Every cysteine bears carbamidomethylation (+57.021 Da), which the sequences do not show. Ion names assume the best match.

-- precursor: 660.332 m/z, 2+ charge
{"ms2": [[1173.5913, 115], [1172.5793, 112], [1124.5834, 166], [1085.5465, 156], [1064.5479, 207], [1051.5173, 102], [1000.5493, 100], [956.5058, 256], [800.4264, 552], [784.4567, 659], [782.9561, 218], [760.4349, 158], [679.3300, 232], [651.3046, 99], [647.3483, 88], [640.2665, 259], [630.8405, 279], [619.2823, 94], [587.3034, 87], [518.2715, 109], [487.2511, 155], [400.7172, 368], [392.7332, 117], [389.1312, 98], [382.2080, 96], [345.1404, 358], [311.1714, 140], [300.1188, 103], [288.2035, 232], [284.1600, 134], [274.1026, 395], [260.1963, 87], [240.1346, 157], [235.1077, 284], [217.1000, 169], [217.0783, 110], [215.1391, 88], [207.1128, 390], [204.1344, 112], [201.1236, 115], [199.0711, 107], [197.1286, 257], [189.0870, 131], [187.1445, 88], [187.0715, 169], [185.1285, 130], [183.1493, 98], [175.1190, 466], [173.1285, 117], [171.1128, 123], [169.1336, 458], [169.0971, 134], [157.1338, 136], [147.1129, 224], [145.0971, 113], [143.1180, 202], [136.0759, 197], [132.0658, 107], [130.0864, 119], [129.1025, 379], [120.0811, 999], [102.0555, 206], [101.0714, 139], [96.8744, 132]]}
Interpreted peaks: 147.11 y_1, 260.20 y_2, 784.46 y_7, 392.73 y_7++, 956.51 y_9, 1085.55 y_10, 1172.58 y_11, 235.11 b_2, 129.10 y_1-H2O, 130.09 y_1-NH3, 217.10 b_2-H2O, 207.11 a_2, 274.10 internal SEG, 389.13 internal SEGD, 102.06 Imm-E, 120.08 Imm-F, 1173.59 y_11 isotope
Best match: FSEGDPELNAIK
How sure: 99%
Elemental formula: C58H90N14O21
Calculated monoisotopic mass: 1318.6405 Da
Explained intensity: 37%
Backbone bonds with an ion: 6 of 11

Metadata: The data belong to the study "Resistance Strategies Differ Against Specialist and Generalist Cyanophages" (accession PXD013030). The protein sample was treated with trypsin for digestion. Precursors were fragmented using HCD; instrument: Q Exactive.